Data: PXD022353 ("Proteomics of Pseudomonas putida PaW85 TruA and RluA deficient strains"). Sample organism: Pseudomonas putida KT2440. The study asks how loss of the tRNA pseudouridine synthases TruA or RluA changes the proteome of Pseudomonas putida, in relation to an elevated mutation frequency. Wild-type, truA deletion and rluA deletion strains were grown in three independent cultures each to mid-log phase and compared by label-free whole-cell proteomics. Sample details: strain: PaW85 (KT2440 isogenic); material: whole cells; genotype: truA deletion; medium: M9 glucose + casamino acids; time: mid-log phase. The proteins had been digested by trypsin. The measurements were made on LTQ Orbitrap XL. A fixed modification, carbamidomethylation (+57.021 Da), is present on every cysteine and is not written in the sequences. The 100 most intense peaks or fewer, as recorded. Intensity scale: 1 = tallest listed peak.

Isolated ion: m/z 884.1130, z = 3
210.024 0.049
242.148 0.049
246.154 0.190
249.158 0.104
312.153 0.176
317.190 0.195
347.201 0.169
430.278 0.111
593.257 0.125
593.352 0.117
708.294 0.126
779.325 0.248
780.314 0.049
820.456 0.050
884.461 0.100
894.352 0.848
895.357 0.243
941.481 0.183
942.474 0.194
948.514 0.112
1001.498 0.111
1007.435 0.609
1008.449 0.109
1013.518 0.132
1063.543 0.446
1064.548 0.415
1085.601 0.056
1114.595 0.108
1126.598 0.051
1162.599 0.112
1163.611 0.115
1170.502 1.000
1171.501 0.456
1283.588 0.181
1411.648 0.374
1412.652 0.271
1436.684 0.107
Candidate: ESILADALEALIGAIYLDADMDTAR
Probability correct: 99%
Theoretical neutral mass: 2649.3207 Da; Error: -1.3 ppm; Bonds covered: 13 of 24; Residues the ladder does not order: E1-E9, G13-A14, M21-D22, A24-R25
Annotation: 242.148 = internal IGA | 246.154 = y2 | 312.153 = b3-H2O | 347.201 = y3 | 593.257 = y5 | 708.294 = y6 | 779.325 = y7 | 894.352 = y8 | 895.357 = y8 13C | 942.474 = b9 | 1007.435 = y9 | 1013.518 = b10 | 1126.598 = b11 | 1170.502 = y10 | 1171.501 = y10 13C | 1283.588 = y11 | 1411.648 = y13 | 1412.652 = y13 13C
Further peaks fit a co-eluting peptide: LNGMGLSDVLIVSDAVDQNLYLAAR [z=3] - 317.190 = y3 | 430.278 = y4 | 948.514 = y8 | 1063.543 = y9